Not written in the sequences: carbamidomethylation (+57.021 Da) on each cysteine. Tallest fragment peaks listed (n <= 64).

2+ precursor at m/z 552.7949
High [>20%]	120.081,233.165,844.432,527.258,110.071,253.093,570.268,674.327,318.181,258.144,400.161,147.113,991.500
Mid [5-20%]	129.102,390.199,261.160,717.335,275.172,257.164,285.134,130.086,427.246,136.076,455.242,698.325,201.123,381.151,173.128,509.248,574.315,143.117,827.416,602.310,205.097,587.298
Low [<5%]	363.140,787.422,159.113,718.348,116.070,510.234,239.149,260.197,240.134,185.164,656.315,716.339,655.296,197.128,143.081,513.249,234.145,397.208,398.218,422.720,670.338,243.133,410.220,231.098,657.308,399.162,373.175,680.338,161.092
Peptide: IFGLFHDQK
Assignment confidence: 0.99
Alternatives: none close
Modifications: none | Formula: C53H77N13O13 | Share of listed intensity explained: 74% | Neutral mass: 1103.575 Da
Explained peaks: y1 = 147.113; y2 = 275.172; y3 = 390.199; y4 = 527.258; y5 = 674.327; y7 = 844.432; y7²⁺ = 422.720; y8 = 991.500; b2 = 261.160; b3 = 318.181; y1-H2O = 129.102; y1-NH3 = 130.086; y2-H2O = 257.164; y2-NH3 = 258.144; y3-NH3 = 373.175; y4-H2O = 509.248; y4-NH3 = 510.234; y5-H2O = 656.315; a2 = 233.165; internal-FG = 205.097; internal-HD = 253.093; internal-FH = 285.134; internal-HDQ = 381.151; internal-LFH = 398.218; internal-FHD = 400.161; internal-GLFH = 455.242; internal-LFHD = 513.249; immonium H = 110.071; immonium F = 120.081

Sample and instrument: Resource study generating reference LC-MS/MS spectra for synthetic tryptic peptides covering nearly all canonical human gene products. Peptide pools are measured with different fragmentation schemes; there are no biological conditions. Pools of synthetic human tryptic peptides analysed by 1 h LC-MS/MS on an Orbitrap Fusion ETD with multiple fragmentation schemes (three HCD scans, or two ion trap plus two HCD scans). Which fragmentation method? HCD. Source: synthetic peptides.